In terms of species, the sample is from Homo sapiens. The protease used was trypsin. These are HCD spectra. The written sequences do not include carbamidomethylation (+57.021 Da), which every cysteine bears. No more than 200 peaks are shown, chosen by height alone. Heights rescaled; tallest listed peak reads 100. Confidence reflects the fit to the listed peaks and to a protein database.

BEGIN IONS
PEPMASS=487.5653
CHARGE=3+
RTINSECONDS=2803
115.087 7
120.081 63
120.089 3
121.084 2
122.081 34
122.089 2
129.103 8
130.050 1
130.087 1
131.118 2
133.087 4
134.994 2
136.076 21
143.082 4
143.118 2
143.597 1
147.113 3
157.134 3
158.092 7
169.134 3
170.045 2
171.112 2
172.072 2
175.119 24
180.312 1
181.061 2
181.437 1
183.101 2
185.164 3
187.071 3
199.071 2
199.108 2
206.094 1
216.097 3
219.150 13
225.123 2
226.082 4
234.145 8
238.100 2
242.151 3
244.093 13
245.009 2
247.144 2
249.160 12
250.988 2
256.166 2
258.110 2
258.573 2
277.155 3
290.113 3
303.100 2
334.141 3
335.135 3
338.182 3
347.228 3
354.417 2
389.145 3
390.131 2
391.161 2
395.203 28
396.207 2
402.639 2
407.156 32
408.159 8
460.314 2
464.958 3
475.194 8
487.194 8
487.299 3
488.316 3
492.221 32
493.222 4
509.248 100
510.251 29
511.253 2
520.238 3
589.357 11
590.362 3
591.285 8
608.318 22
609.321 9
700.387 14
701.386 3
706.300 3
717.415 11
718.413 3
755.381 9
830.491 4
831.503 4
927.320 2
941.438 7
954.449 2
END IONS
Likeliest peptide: NEYIGEFVNGYR
Reliability: high
Mods: none; Elemental formula: C66H93N17O21; Theoretical neutral mass: 1459.6732 Da; Error: +0.6 ppm; Explained intensity: 69%; Observed mass: 1459.674 Da; Order taken from the database: N1-E2, G5-E6
Explained peaks: 120.081 (immonium F) | 121.084 (immonium F 13C) | 136.076 (immonium Y) | 143.118 (int. IG-CO) | 158.092 (y1-NH3) | 171.112 (int. IG) | 172.072 (int. NG) | 175.119 (y1) | 187.071 (int. GE) | 216.097 (a2) | 219.150 (int. FV-CO) | 226.082 (b2-H2O) | 244.093 (b2) | 247.144 (int. FV) | 249.160 (int. YI-CO) | 277.155 (int. YI) | 334.141 (int. GEF) | 335.135 (int. NGY) | 338.182 (y2) | 389.145 (b3-H2O) | 390.131 (b3-NH3) | 395.203 (y3) | 396.207 (y3 13C) | 407.156 (b3) | 408.159 (b3 13C) | 492.221 (y4-NH3) | 493.222 (y4-NH3 13C) | 509.248 (y4) | 510.251 (y4 13C) | 511.253 (y4 13C2) | 520.238 (b4) | 591.285 (y5-NH3) | 608.318 (y5) | 609.321 (y5 13C) | 706.300 (b6) | 755.381 (y6) | 941.438 (y8)